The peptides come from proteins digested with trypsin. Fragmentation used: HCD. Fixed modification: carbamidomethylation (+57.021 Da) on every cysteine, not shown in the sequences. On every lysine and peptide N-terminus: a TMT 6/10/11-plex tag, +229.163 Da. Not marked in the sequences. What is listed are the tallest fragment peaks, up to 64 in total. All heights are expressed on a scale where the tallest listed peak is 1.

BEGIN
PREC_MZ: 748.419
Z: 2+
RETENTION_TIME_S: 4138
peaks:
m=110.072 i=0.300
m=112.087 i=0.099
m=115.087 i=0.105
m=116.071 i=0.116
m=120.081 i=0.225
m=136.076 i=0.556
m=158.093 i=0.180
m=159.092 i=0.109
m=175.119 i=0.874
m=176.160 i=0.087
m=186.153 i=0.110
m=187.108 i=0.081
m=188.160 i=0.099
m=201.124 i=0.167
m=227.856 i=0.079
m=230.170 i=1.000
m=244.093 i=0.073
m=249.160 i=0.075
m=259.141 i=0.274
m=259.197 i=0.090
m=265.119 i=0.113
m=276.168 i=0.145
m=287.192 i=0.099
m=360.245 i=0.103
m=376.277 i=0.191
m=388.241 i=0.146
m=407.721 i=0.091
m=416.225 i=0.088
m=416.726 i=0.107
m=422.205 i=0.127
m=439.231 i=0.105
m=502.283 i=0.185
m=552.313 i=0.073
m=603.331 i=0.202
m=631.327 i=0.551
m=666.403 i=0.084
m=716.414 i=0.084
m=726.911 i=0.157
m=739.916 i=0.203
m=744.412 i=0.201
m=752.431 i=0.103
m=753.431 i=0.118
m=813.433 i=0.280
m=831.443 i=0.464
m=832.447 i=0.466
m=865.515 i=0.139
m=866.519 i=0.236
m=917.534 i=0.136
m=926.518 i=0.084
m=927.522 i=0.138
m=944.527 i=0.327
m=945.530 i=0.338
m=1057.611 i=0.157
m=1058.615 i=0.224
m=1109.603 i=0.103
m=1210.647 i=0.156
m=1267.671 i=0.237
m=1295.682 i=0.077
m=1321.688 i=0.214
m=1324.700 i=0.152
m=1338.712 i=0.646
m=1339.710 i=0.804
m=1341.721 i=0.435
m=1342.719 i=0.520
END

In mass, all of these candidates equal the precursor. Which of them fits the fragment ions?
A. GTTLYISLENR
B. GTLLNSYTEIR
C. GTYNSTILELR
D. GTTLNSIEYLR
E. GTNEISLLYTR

E: GTNEISLLYTR. Matched ions (b and y): 3 for A, 3 for B, 4 for C, 4 for D and 14 for E.

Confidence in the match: near certain
Ion assignments:
cleaved tag	230.17
y1	175.12
imm. Y	136.08
b4	631.33
b6+i	832.45
b6	831.44
b7+i	945.53
b7	944.53
b6-H2O	813.43
y2-NH3	259.14
a4	603.33
b5	744.41
b3	502.28
y1-NH3	158.09
b8	1057.61
b2	388.24
y2	276.17
y7	865.52
y3-NH3	422.21
y3	439.23
y6	752.43
a2	360.25
imm. R-NH3	112.09
b1	287.19
a1	259.20
b7-H2O	926.52
a5	716.41
y4	552.31